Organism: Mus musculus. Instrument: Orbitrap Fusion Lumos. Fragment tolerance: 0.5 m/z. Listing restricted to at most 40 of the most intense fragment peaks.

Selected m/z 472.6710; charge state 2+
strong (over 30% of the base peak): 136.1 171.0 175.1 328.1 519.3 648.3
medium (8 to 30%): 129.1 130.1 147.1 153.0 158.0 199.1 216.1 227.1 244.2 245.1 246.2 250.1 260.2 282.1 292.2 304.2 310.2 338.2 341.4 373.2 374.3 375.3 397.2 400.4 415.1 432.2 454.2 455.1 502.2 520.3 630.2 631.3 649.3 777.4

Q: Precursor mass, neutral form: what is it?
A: 943.327 Da [(m/z − 1.00728) × 2].

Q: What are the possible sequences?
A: S(ph)EESQER
ID confidence: 99%
Alternative assignments: nothing close

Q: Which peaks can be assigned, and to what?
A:
y(1) +R	175.1
y(2) +E	304.2
y(3) +Q	432.2
y(4) +S	519.3
y(4)++	260.2
y(5) +E	648.3
y(6) +E	777.4
y(4)-NH3	502.2
y(5)-H2O	630.2
b(2)-H3PO4	199.1
b(3)-H3PO4	328.1
b(4)-H3PO4	415.1
y(4) M+1	520.3
y(5) M+1	649.3

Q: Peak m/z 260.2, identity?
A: The ion y(4)++ accounts for m/z 260.2: the last 4 residues (SQER), charge 2+.

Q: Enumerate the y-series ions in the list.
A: y1, y2, y3, y4, y5 and y6.